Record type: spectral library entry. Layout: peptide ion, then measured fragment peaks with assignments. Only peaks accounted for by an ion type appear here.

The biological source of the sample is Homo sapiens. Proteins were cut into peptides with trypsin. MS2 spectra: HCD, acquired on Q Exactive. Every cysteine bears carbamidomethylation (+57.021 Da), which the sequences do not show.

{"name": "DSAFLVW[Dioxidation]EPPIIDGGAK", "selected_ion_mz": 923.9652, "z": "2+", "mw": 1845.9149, "peaks": [[1426.754,9.36,"y(13)"],[1313.671,24.01,"y(12)"],[1214.602,21.18,"y(11)"],[1197.577,15.92,"y(11)-NH3"],[996.531,12.67,"y(10)"],[978.524,7.56,"y(10)-H2O"],[867.491,100.00,"y(9)"],[849.480,6.79,"y(9)-H2O"],[770.438,11.33,"y(8)"],[633.322,3.18,"b(6)"],[560.304,12.50,"y(6)"],[536.306,11.44,"internal PPIID"],[534.254,14.31,"b(5)"],[516.244,6.32,"b(5)-H2O"],[506.260,4.80,"a(5)"],[447.218,12.29,"y(5)"],[431.228,3.17,"internal LVW[Dioxidation]"],[421.279,5.33,"internal PPII"],[421.171,25.15,"b(4)"],[419.227,3.97,"internal SAFL"],[403.161,4.73,"b(4)-H2O"],[393.176,8.02,"a(4)"],[348.118,4.24,"internal W[Dioxidation]E"],[332.193,15.81,"y(4)"],[308.196,4.23,"internal PPI"],[306.144,6.07,"internal SAF"],[274.103,28.64,"b(3)"],[261.159,6.78,"internal FL"],[256.092,30.49,"b(3)-H2O"],[233.165,4.61,"internal FL-CO"],[219.113,4.03,"internal AF"],[185.055,8.73,"b(2)-H2O"],[147.113,3.24,"y(1)"],[129.102,4.19,"y(1)-H2O"],[120.081,14.15,"Imm-F"]]}
Confidence: strong, 90%